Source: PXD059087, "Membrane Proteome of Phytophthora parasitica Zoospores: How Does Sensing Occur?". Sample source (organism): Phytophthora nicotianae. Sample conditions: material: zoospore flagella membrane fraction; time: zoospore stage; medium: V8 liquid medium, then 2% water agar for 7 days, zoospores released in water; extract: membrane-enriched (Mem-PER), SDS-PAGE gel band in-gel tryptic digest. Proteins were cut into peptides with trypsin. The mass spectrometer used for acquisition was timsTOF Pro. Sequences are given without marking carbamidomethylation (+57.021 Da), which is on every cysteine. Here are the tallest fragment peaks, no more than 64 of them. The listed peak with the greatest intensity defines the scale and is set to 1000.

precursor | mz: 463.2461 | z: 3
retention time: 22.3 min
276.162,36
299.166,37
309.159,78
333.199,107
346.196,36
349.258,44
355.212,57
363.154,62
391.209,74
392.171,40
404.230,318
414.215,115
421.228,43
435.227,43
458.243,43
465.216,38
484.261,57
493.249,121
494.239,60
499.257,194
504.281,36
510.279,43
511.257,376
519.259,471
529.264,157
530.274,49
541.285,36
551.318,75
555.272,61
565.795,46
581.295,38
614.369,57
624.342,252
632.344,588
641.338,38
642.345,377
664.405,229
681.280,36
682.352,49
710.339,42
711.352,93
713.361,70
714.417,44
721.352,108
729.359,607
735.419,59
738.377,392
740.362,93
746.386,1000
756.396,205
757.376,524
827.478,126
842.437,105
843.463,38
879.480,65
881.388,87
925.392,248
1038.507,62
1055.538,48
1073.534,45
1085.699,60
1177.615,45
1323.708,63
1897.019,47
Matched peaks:
404.230 → y3+ +AWK
519.259 → y4+ +D
632.344 → y5+ +L
746.386 → y6+ +N
565.795 → y10++
529.264 → b5+
642.345 → b6+ +L
756.396 → b7+ +N
1055.538 → b10+ +LDA
729.359 → y6-NH3+
842.437 → y7-NH3+
421.228 → y7-H2O++
511.257 → b5-H2O+
624.342 → b6-H2O+
738.377 → b7-H2O+
1038.507 → b10-NH3+
Proposed sequence: EKPSSLNLDAWK (confidence 0.99)
Modified residues: none; Elemental formula: C62H98N16O20; Error: +1.5 ppm; Share of listed intensity explained: 57%; Bond coverage: 7 of 11; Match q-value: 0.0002; Residues whose order the peaks leave open: E1-K2, P3-S5, W11-K12